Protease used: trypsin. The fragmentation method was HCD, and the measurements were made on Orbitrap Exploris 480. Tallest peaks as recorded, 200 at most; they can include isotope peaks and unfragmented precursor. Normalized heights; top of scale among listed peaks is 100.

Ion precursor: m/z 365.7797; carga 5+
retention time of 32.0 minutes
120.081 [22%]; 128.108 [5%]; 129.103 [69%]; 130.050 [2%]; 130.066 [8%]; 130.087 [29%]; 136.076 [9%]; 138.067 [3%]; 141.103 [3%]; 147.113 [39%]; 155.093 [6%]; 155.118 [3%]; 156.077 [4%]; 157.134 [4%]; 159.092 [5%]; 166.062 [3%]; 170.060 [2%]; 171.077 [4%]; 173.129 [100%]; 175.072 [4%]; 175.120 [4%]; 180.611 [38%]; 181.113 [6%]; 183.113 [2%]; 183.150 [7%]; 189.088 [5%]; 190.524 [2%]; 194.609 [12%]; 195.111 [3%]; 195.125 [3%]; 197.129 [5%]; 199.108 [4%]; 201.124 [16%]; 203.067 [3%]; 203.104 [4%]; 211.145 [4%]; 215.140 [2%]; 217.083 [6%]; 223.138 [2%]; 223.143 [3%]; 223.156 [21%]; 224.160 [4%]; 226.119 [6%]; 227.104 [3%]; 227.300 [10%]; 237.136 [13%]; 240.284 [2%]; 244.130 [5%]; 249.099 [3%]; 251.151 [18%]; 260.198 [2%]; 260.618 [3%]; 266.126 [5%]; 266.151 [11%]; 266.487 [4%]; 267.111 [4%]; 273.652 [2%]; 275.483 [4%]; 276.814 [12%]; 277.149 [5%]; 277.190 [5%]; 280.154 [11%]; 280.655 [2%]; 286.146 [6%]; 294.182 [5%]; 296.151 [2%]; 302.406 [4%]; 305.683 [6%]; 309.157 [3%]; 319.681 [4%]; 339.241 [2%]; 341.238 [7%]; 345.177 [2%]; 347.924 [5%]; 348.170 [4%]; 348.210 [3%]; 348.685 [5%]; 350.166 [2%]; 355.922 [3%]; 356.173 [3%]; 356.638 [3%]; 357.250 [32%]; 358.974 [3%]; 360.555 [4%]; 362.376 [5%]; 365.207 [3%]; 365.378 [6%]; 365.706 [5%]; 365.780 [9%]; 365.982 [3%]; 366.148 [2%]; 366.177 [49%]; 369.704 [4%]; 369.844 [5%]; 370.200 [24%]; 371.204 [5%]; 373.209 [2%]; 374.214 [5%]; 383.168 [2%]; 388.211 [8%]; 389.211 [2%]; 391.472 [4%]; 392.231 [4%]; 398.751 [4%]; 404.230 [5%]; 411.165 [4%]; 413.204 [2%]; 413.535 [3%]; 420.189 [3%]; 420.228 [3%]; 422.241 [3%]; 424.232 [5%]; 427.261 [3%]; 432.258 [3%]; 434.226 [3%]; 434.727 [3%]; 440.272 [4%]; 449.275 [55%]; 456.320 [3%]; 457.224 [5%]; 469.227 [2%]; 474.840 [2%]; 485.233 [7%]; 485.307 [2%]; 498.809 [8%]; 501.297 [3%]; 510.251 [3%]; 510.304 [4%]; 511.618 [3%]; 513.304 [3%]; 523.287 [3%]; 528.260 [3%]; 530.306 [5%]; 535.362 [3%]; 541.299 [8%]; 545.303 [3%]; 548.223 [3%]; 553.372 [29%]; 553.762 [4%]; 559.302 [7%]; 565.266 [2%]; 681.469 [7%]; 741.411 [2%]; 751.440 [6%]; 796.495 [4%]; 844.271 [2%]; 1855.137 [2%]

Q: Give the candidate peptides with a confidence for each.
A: HIHIW[+31.9898]HGSEHHQFK (90%)

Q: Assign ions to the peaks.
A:
| m/z | ion |
|---|---|
| 120.081 | imm F |
| 129.103 | y1-H2O |
| 130.087 | y1-NH3 |
| 147.113 | y1 |
| 159.092 | imm W |
| 194.609 | b3²⁺ |
| 195.111 | b3²⁺ 13C |
| 223.156 | a2 |
| 224.160 | a2 13C |
| 251.151 | b2 |
| 280.154 | y4²⁺ |
| 280.655 | y4²⁺ 13C |
| 286.146 | b6³⁺ |
| 294.182 | y2 |
| 348.685 | y5²⁺ |
| 362.376 | prec-NH3⁵⁺ |
| 365.780 | prec⁵⁺ |
| 365.982 | prec⁵⁺ 13C |
| 370.200 | b3-H2O |
| 371.204 | b3-H2O 13C |
| 388.211 | b3 |
| 389.211 | b3 13C |
| 404.230 | y3-H2O |
| 411.165 | int(HGSE) |
| 413.204 | y6²⁺ |
| 422.241 | y3 |
| 457.224 | b7²⁺ |
| 485.233 | y8²⁺ |
| 501.297 | b4 |
| 553.762 | y9²⁺ |
| 559.302 | y4 |
| 565.266 | b9²⁺ |